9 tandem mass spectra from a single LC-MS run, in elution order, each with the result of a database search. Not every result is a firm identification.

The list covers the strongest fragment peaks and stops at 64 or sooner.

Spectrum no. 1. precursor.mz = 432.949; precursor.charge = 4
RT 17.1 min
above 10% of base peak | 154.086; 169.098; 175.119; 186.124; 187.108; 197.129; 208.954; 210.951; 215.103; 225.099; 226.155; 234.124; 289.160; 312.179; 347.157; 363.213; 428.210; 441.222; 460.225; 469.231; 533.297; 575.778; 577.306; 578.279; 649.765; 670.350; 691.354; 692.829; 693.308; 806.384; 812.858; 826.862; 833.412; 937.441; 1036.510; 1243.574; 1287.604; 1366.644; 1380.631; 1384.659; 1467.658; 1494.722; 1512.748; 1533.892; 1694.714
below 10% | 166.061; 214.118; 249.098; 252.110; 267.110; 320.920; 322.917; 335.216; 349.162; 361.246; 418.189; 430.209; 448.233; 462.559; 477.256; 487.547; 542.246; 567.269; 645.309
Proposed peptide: NFSHGSHEYHGDTIK, strong, 85%; or other, very weak, 15%
Modifications: none; Specificity: one end was not made by the enzyme; Order not shown by the fragments: N1-F2, G5-E8, G11-D12, T13-K15
Fragment ions: 234.124 = a2, 361.246 = y3, 533.297 = y5, 670.350 = y6, 833.412 = y7, 1243.574 = y11, 1380.631 = y12, 1467.658 = y13

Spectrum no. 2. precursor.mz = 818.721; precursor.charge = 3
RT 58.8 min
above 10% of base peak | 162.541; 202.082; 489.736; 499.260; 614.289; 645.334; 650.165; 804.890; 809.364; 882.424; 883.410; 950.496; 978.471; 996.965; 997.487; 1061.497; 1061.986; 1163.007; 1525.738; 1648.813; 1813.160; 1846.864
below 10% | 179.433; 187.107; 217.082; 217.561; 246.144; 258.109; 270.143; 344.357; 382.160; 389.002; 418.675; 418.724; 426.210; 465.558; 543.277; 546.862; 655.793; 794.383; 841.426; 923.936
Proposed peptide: RLNDN[Deamidated]GGLHPITSSGQDTQESNL, strong, 90%
Modifications: deamidation on N5; Order not shown by the fragments: R1-D4, G6-L8, P10-T12, S13-Q16, T18-Q19, N22-L23
Fragment ions: 202.082 = int. SN, 217.082 = int. DT, 246.144 = y2, 258.109 = int. QE, 489.736 = b9^2, 499.260 = b4, 543.277 = int. PITSSG, 614.289 = b5, 645.334 = b12^2, 841.426 = b8, 882.424 = b17^2, 883.410 = y17-18^2, 923.936 = b18-18^2, 978.471 = b9, 996.965 = b19^2, 1061.497 = b20^2, 1648.813 = b16, 1846.864 = b18-18

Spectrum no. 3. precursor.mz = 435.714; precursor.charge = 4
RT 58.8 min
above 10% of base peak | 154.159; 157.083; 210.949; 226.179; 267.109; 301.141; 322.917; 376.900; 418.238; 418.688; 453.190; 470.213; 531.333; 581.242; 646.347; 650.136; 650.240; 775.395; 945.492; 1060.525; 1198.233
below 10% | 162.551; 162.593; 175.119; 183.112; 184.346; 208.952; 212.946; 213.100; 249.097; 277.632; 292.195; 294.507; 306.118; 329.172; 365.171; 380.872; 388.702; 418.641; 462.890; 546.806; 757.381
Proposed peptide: HEWQVN[Deamidated]GLEDIKDR, strong, 90%
Modifications: deamidation on N6; Order not shown by the fragments: H1-E2, G7-L8, K12-D13
Fragment ions: 175.119 = y1, 249.097 = b2-18, 267.109 = b2, 418.238 = y3, 453.190 = b3, 531.333 = y4, 581.242 = b4, 646.347 = y5, 757.381 = y6-18, 775.395 = y6, 945.492 = y8, 1060.525 = y9

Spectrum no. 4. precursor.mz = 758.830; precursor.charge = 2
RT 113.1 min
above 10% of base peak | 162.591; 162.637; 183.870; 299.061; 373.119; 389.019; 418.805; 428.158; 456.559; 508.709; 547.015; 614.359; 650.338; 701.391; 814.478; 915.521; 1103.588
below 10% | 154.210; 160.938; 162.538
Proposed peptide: DS[Phospho]MGMTLSPSAALR, strong, 90%
Modifications: phosphorylation on S2; Specificity: one end was not made by the enzyme; Order not shown by the fragments: D1-M3, G4-M5, P9-R14
Fragment ions: 373.119 = b4-98, 614.359 = y6, 701.391 = y7, 814.478 = y8, 915.521 = y9, 1103.588 = y11

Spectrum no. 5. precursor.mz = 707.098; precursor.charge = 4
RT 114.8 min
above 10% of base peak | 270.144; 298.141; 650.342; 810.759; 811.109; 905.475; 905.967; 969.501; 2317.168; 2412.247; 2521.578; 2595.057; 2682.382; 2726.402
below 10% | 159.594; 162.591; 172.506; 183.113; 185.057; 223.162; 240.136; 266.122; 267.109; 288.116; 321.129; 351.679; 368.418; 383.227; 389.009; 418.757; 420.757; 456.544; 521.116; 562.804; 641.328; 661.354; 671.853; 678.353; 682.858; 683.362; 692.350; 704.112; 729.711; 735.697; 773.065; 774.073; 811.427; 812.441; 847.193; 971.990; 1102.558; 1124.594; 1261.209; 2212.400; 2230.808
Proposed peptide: DS[Phospho]LILEHQWELEKLEQLHEVEK, strong, 90%
Modifications: phosphorylation on S2; Specificity: one end was not made by the enzyme; Order not shown by the fragments: D1-L3, E10-K13, L14-L17, H18-K22
Fragment ions: 185.057 = b2-98, 298.141 = b3-98, 562.804 = y9^2, 641.328 = y5, 682.858 = y11-17^2, 692.350 = y16^3, 773.065 = y18^3, 810.759 = y19^3, 812.441 = y13^2, 905.475 = y14^2, 969.501 = y15^2, 1102.558 = y17^2, 1124.594 = y9, 2317.168 = y18, 2412.247 = y19-18

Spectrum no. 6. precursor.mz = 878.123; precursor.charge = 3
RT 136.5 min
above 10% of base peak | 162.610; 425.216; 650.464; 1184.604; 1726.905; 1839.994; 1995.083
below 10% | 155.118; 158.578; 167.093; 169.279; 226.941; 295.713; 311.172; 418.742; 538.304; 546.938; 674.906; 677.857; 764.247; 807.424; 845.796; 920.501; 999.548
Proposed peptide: S[Phospho]IQNLGVLLTTGAVGHTSVATGEGLR via the M+1 peak, strong, 90%
Modifications: phosphorylation on S1; Order not shown by the fragments: S1-V7, T10-G12, A13-V14, G15-R26
Fragment ions: 311.172 = b3-98, 425.216 = b4-98, 538.304 = b5-98, 677.857 = y14^2, 807.424 = y17^2, 920.501 = y19^2, 1184.604 = y12, 1726.905 = y18, 1839.994 = y19

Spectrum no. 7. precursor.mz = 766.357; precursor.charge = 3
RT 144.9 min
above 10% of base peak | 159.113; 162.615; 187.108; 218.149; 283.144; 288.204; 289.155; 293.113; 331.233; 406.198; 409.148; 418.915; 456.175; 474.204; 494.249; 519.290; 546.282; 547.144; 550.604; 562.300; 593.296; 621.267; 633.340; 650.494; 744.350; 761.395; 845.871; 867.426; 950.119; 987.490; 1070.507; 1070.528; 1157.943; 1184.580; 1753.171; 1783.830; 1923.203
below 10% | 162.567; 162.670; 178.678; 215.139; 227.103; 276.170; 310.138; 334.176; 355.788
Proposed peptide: SVFYYEILNT[Phospho]PEQAC[Carbamidomethyl]ALAK, strong, 95%
Modifications: phosphorylation on T10 and carbamidomethylation on C15; Specificity: one end was not made by the enzyme; Order not shown by the fragments: S1-V2, Y4-T10, P11-E12, C15-A16, A18-K19
Fragment ions: 159.113 = a2, 187.108 = b2, 218.149 = y2, 227.103 = int. PE, 293.113 = int. YE, 331.233 = y3, 334.176 = b3, 406.198 = int. YEI, 409.148 = int. LNT[Phospho], 456.175 = int. YYE, 474.204 = int. FYY, 494.249 = y9^2, 562.300 = y5, 633.340 = y6, 761.395 = y7, 987.490 = y9, 1070.528 = y10-98, 1184.580 = y11-98

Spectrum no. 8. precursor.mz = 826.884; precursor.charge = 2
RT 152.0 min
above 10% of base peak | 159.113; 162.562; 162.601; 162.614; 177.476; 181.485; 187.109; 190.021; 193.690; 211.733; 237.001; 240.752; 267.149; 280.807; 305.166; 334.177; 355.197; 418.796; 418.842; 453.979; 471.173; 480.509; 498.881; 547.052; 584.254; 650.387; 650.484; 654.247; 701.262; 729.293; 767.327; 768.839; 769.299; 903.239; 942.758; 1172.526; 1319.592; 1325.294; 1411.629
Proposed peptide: SVFFYEILNS[Phospho]PEK, weak, 55%; or other, weak, 45%
Fragment ions: 159.113 = a2, 187.109 = b2, 334.177 = b3, 355.197 = y3-18, 654.247 = y5, 767.327 = y6, 1172.526 = y9, 1319.592 = y10

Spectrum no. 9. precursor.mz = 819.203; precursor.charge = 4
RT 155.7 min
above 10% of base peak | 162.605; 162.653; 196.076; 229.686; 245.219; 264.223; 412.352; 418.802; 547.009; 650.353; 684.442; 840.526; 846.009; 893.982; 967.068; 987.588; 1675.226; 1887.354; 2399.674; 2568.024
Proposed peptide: KPSVVPGPIS[Phospho]PPRSPPLPFQQFGVPLSVLR, very weak, 30%; or KPSVVPGPISPPRS[Phospho]PPLPFQQFGVPLSVLR, very weak, 20%; or KPS[Phospho]VVPGPISPPRSPPLPFQQFGVPLSVLR, very weak, 10%; or other, weak, 40%
Fragment ions (first sequence): 684.442 = y6, 840.526 = y8, 893.982 = b17^2, 967.068 = b19-98^2, 987.588 = y9

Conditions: The sample originates from Carassius carassius. Sample conditions: material: brain; extract: phosphopeptides (TiO2 enrichment). Digestion protease: trypsin. Data were collected on Q Exactive.